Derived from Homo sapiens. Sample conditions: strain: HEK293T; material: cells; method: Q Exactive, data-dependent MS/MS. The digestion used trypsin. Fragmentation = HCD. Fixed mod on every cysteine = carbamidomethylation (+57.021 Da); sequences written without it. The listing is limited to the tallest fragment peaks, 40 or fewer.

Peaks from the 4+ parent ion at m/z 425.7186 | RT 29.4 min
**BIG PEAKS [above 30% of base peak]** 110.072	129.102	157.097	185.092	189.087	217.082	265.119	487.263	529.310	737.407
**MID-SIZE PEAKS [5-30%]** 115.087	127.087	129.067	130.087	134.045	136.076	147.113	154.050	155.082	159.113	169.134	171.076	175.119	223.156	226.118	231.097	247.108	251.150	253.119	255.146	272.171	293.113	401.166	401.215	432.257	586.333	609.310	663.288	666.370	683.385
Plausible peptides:
  SPSESPQHIAHPERK (prob. 99%)
Monoisotopic mass: 1698.8438 Da
Mass error: +0.9 ppm
Explained intensity: 44%
Bond coverage: 7 of 14
Taxon: Homo sapiens
Measured neutral mass: 1698.845 Da
Assigned peaks: 147.11 [y1], 432.26 [y3], 529.31 [y4], 666.37 [y5], 737.41 [y6], 185.09 [b2], 401.17 [b4], 129.10 [y1-H2O], 130.09 [y1-NH3], 157.10 [a2], 110.07 [imm H]